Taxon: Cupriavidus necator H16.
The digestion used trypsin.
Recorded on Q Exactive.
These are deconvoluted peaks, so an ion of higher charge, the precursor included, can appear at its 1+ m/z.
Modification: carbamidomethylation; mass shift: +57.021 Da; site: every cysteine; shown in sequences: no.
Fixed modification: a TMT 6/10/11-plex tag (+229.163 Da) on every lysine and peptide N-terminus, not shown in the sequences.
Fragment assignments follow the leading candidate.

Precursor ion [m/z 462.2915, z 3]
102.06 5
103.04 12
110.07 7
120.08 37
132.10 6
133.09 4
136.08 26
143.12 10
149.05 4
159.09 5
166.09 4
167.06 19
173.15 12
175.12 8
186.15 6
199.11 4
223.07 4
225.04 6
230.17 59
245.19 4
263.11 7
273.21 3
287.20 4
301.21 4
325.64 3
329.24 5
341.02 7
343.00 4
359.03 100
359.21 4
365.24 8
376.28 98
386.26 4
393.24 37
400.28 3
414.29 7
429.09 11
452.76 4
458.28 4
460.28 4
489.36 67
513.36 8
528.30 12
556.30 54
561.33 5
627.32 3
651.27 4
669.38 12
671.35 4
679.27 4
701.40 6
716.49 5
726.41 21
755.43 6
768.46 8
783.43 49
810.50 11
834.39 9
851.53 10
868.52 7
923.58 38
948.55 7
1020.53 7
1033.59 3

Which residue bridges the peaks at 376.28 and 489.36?
Taking the difference yields 113.08, in agreement with leucine or isoleucine (L/I), residue mass 113.08.

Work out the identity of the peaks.
376.28 = y1+; 489.36 = y2+; 245.19 = y2++; 716.49 = y5+; 393.24 = b1+; 556.30 = b2+; 669.38 = b3+; 726.41 = b4+; 783.43 = b5+; 365.24 = a1+; 528.30 = a2+; 755.43 = a5+; 136.08 = imm. Y; 230.17 = whole tag

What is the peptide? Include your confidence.
YYIGGIIK (secure)

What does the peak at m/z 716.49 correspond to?
The peak at m/z 716.49 is y5+: the last 5 residues (GGIIK), charge 1+.

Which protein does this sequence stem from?
Glutamine synthetase (glnA1, Q0K990), residues 299 to 306.